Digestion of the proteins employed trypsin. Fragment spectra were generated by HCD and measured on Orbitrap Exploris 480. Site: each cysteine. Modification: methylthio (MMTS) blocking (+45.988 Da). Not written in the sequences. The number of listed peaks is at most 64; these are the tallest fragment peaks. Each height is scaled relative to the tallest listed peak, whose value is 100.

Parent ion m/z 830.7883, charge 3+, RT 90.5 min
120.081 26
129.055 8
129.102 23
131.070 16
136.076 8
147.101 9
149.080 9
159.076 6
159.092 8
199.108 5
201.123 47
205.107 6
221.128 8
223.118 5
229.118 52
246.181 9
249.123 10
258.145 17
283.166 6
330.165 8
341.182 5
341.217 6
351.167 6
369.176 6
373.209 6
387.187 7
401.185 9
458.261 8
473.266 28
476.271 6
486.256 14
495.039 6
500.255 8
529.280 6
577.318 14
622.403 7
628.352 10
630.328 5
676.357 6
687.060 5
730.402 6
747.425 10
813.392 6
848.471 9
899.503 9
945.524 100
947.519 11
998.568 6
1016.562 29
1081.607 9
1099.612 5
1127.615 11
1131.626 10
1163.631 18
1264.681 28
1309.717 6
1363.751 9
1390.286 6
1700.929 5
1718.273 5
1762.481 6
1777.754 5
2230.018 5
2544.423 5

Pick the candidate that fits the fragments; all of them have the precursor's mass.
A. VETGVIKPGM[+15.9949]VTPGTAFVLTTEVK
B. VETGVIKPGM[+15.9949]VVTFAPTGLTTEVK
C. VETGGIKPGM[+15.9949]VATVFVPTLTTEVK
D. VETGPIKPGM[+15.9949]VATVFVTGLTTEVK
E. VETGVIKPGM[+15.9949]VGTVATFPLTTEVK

VETGVIKPGM[+15.9949]VVTFAPTGLTTEVK (B).

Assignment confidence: 0.99
Peaks accounted for:
120.081,imm. F
129.102,y(1)-H2O
159.076,internal TG
199.108,internal PT
201.123,a(2)
221.128,internal TF-CO
229.118,b(2)
246.181,y(2)
249.123,internal TF
258.145,internal TGV
330.165,b(3)
369.176,b(4)-H2O
373.209,internal TGLT
387.187,b(4)
401.185,internal PGM[+15.9949]V
458.261,y(4)-H2O
473.266,y(9)^2
476.271,y(4)
486.256,b(5)
500.255,internal PGM[+15.9949]VV
577.318,y(5)
730.402,y(7)-NH3
747.425,y(7)
848.471,y(8)
945.524,y(9)
1016.562,y(10)
1099.612,a(11)
1127.615,b(11)
1131.626,y(22)^2
1163.631,y(11)
1264.681,y(12)
1309.717,b(13)-H2O
1363.751,y(13)